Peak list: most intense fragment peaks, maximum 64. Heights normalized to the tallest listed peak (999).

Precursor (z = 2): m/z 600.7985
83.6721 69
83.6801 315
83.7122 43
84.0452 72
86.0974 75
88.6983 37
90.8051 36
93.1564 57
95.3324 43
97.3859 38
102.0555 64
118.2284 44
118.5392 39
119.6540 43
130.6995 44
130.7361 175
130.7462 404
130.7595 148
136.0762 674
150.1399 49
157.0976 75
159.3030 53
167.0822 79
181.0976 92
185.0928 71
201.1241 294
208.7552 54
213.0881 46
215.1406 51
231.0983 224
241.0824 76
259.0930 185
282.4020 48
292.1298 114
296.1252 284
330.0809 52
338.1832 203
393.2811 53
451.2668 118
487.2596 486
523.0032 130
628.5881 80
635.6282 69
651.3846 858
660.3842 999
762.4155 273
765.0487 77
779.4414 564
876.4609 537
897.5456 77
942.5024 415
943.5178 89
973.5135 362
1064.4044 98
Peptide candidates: {"EEYQSLIRY": "99%"}
Elemental formula: C54H81N13O18
Theoretical neutral mass: 1199.5823 Da
Error: +0.2 ppm
Bond coverage: 5 of 8
Source protein: Ubiquitin-fold modifier-conjugating enzyme 1 (UFC1, Q9Y3C8)
Order taken from the database: S5-L6, R8-Y9
Peak annotations: imm E-H2O at 84.0452, imm L/I at 86.0974, a1 at 102.0555, imm Y at 136.0762, a2 at 231.0983, b2-H2O at 241.0824, b2 at 259.0930, y2 at 338.1832, y3 at 451.2668, y5 at 651.3846, y6-NH3 at 762.4155, y6 at 779.4414, y7 at 942.5024

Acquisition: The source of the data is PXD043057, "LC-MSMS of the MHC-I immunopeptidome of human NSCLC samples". Biological source: Homo sapiens. The sample: material: lung tumor tissue; clinical group: non-small cell lung carcinoma; extract: MHC class I immunoprecipitation (W6/32), eluted peptides. The peptides were not produced by a protease digestion step. The instrument in this experiment was orbitrap.